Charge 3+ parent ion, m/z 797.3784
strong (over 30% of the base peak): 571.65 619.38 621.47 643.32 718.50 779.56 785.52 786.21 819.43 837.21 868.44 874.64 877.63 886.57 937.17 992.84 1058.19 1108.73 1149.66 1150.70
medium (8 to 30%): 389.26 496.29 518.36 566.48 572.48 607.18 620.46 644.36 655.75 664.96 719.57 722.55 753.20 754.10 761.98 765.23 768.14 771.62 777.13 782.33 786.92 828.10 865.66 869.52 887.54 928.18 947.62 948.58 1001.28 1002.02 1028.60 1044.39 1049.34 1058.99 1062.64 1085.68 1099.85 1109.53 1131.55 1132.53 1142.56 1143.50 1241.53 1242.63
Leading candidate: H(+57.02)GPFFPQC(+57.02)GGVSDQTVTELTR 0.55; alternatively (+57.02)-HGPFFPQC(+57.02)GGVSDQTVTELTR 0.15; alternatively other 0.30
Neutral mass: 2389.113 Da
Fragment annotation (best match):
ion	m/z
y3	389.26
y4	518.36
y5	619.38
y6	718.50
y7	819.43
y8	947.62
y9	1062.64
y10	1149.66
y14++	761.98
y16++	874.64
b4	496.29
b5	643.32
b7	868.44
b8	1028.60
b10	1142.56
b10++	571.65
b11	1241.53
b11++	621.47
b12++	664.96
b13++	722.55
b14++	786.21
b15++	837.21
b16++	886.57
b17++	937.17
b19++	1058.19
b20++	1108.73
y10-H2O++	566.48
b15-H2O++	828.10
b16-H2O++	877.63
b17-H2O++	928.18
y5 isotope	620.46
b5 isotope	644.36
y6 isotope	719.57
b7 isotope	869.52
b10 isotope	1143.50
y10 isotope	1150.70

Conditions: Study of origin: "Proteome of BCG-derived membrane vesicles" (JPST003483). The analysed material came from Mycobacterium tuberculosis variant bovis BCG. Conditions of this sample: strain: BCG; material: membrane vesicles; extract: SDS-PAGE in-gel tryptic digest. The protease here was trypsin. Instrument = LTQ Orbitrap Velos Pro. The fragment scans are low resolution (about ±0.5 m/z).